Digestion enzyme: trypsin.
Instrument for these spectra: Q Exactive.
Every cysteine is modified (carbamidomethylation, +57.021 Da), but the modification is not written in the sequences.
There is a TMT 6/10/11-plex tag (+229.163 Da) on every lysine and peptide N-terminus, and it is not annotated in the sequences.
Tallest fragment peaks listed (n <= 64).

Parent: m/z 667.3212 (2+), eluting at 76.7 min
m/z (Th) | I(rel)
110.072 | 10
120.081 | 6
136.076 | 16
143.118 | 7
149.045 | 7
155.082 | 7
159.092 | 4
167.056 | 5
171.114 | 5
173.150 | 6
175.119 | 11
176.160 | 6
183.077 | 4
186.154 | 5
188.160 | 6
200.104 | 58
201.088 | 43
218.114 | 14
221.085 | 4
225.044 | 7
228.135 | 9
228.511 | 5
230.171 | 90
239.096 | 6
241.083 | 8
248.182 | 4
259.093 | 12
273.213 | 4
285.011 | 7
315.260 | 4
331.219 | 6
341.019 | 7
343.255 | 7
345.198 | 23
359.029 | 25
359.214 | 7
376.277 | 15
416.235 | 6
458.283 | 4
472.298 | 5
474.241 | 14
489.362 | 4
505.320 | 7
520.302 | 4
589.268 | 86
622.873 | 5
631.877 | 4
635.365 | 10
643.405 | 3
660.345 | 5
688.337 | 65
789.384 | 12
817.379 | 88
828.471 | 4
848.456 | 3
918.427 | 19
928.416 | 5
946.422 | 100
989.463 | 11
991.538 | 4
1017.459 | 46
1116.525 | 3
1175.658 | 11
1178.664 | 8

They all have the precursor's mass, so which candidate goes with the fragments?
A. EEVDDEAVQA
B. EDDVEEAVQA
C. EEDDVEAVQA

Option B: EDDVEEAVQA. Per candidate, the matched b and y ions number 6 for A, 9 for B and 6 for C.

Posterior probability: 0.99
Assigned peaks:
143.118  internal AV-CO
171.114  internal AV
200.104  y2-H2O+
201.088  y2-NH3+
218.114  y2+
228.135  internal VQ
230.171  intact tag
241.083  internal EE-H2O
259.093  internal EE
331.219  a1+
359.214  b1+
474.241  b2+
589.268  b3+
660.345  a4+
688.337  b4+
789.384  a5+
817.379  b5+
918.427  a6+
928.416  b6-H2O+
946.422  b6+
989.463  a7+
1017.459  b7+
1116.525  b8+